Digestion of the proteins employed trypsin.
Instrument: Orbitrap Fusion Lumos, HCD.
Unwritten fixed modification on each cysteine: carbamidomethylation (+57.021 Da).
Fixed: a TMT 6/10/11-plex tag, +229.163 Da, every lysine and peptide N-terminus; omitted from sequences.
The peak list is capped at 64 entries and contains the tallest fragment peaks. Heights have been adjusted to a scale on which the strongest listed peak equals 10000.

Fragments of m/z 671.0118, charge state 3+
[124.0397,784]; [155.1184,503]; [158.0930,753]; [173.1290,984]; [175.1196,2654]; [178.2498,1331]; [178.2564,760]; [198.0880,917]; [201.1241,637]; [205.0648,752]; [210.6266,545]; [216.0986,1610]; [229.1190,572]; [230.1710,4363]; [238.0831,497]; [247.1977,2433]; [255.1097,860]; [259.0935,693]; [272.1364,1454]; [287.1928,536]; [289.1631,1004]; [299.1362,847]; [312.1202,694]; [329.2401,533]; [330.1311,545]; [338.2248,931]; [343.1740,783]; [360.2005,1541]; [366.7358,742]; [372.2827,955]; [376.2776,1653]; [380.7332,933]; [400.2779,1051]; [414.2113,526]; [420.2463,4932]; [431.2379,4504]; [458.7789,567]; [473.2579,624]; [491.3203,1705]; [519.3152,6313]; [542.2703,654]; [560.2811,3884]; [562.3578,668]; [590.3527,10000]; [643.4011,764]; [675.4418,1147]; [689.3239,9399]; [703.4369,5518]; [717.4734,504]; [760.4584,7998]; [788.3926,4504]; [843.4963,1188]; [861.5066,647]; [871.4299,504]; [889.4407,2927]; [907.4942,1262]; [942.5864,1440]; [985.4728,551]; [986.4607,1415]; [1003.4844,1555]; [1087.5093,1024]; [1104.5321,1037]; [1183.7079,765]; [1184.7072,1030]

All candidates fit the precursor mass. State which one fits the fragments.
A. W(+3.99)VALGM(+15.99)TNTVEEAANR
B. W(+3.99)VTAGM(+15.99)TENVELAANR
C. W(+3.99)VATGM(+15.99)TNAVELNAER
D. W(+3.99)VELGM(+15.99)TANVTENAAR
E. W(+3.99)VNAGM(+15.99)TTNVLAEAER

A, that is, W(+3.99)VALGM(+15.99)TNTVEEAANR.

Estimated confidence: 90%
Annotated peaks:
y1 175.12
y2 289.16
y3 360.20
y4 431.24
y5 560.28
y6 689.32
y7 788.39
y8 889.44
y9 1003.48
y10 1104.53
b1 420.25
b2 519.32
b3 590.35
b4 703.44
b5 760.46
b6 907.49
y1-NH3 158.09
y2-NH3 272.14
y3-NH3 343.17
y4-NH3 414.21
y5-H2O 542.27
y8-H2O 871.43
y9-H2O 985.47
y9-NH3 986.46
y10-NH3 1087.51
b6-CH4SO 843.50
a2 491.32
a3 562.36
a4 675.44
internal TV-CO 173.13
internal TN-H2O 198.09
internal TV 201.12
internal GM(+15.99) 205.06
internal TN 216.10
internal VE 229.12
internal EE 259.09
internal EEA-H2O 312.12
internal EEA 330.13
cleaved tag 230.17